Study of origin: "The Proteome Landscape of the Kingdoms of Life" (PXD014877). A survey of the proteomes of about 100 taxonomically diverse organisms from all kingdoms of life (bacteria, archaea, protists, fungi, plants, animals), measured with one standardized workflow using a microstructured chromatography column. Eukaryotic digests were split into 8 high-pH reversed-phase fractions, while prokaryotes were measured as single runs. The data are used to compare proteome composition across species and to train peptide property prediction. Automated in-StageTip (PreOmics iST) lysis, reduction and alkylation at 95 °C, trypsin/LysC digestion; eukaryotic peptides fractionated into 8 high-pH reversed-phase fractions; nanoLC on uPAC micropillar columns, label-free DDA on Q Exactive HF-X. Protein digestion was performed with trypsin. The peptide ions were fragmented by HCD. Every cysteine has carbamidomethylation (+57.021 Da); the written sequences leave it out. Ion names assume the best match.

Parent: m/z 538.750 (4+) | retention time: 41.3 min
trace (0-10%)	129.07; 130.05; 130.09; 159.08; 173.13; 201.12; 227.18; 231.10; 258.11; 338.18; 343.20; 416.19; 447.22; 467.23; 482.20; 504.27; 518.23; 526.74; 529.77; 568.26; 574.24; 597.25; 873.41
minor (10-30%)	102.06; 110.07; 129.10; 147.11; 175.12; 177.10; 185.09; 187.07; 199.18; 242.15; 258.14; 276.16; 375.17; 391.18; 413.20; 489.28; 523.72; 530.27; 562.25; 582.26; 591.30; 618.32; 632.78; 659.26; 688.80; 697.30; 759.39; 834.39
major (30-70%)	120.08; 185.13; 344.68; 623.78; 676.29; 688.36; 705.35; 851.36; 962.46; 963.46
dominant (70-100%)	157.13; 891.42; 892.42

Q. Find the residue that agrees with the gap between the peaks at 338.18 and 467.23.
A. They sit 129.05 apart, and that matches glutamate (E) (residue mass 129.04).

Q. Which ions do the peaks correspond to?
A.
immonium E: 102.06
immonium H: 110.07
y1-H2O: 129.10
y1-NH3: 130.09
y1: 147.11
a2: 173.13
b2: 201.12
y2-H2O: 258.14
y2: 276.16
b3: 338.18
y6^2+: 344.68
y3: 391.18
PSID internal: 413.20
b8-H2O^2+: 416.19
b4: 467.23
y4: 504.27
b10^2+: 518.23
b11^2+: 582.26
y5: 591.30
b12-H2O^2+: 623.78
b12^2+: 632.78
y6: 688.36
b13-NH3^2+: 688.80
b13^2+: 697.30
y7: 759.39

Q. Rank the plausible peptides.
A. {"VTHESSAHEGQTEAPSIDEK": "99%"}
Another precursor seems to contribute: LAGESESNLR (2+), giving y1 175.12, b2 185.13, b3 242.15, y4 489.28, y5 618.32, y6 705.35, y7 834.39, y8 891.42, y9 962.46